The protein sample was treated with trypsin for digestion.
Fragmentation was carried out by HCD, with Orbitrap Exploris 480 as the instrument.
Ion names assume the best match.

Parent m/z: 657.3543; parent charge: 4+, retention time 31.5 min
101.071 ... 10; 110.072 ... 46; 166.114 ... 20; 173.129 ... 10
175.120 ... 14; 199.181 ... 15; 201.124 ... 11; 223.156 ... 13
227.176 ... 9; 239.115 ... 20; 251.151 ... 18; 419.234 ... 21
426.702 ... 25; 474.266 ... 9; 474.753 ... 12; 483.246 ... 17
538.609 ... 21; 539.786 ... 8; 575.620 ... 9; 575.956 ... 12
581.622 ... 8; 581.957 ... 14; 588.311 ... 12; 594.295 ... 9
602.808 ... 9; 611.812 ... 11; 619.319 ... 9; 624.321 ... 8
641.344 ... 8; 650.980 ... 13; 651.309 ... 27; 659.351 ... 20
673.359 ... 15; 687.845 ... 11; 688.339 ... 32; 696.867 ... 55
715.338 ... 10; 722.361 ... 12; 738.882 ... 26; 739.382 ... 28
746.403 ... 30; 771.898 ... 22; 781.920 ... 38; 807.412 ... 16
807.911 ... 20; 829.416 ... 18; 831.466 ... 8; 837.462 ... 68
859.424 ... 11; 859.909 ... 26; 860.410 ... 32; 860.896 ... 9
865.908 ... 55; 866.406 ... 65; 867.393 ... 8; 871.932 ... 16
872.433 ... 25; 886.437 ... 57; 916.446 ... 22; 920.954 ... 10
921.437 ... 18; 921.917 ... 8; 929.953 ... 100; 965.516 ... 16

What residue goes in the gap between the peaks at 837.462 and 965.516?
Difference 128.054, in line with glutamine (Q) (residue mass 128.059).

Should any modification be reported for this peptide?
Modifications to report: none.

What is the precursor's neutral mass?
2625.388 Da, i.e. (m/z − 1.00728) × 4.

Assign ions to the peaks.
101.071: immonium Q, 110.072: immonium H, 175.120: y1+, 419.234: y7++, 426.702: b7++, 474.753: y8-NH3++, 483.246: b8++, 539.786: b9++, 602.808: b11-H2O++, 611.812: b11++, 641.344: y5+, 659.351: b12-H2O++, 696.867: b13++, 715.338: b6+, 746.403: b14++, 781.920: b15++, 837.462: y7+, 965.516: y8+

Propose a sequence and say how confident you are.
{"NRVDTEHLLGSLGVAVQPVEHLSR": 0.90}

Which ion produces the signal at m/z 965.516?
mz=965.516; ion=y8+; description=the last 8 residues (QPVEHLSR), charge 1+